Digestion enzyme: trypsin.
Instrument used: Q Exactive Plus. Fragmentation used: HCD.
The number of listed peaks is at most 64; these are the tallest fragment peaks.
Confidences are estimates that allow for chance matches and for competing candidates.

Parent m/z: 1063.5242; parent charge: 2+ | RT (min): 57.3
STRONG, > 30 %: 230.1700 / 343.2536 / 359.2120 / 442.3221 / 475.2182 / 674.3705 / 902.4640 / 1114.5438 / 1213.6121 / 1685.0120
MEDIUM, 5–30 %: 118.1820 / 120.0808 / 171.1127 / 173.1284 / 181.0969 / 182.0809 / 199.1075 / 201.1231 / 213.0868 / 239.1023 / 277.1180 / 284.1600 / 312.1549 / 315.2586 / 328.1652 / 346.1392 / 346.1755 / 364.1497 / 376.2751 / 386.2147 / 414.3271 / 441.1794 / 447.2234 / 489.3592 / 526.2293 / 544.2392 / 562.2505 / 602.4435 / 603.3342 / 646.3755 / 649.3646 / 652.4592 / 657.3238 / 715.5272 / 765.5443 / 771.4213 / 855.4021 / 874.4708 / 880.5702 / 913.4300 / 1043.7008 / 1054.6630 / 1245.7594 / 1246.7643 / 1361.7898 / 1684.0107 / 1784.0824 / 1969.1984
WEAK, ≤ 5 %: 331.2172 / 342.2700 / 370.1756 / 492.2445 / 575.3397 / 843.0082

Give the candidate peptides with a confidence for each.
1. [+229.1629]-EPFAPMPDVPTFESLGY: 0.99

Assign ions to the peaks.
- y1, 182.0809
- y2, 239.1023
- y8, 913.4300
- b1, 359.2120
- b3, 603.3342
- b4, 674.3705
- b5, 771.4213
- b6, 902.4640
- b8, 1114.5438
- b9, 1213.6121
- a1, 331.2172
- a3, 575.3397
- a4, 646.3755
- a6, 874.4708
- internal PDV, 312.1549
- internal PTF-18, 328.1652
- internal FES-18, 346.1392
- internal PTF, 346.1755
- internal FES, 364.1497
- internal PMPD, 441.1794
- internal PTFE, 475.2182
- internal PTFES, 562.2505
- internal PDVPTF, 657.3238
- immonium F, 120.0808
- intact tag, 230.1700

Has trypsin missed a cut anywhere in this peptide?
There are none.

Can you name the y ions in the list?
y1, y2 and y8.

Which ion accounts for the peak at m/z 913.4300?
mz=913.4300; ion=y8; description=the last 8 residues (PTFESLGY), charge 1+

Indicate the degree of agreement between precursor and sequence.
The calculated m/z equals 1063.5213; accordingly, the error equals +2.7 ppm.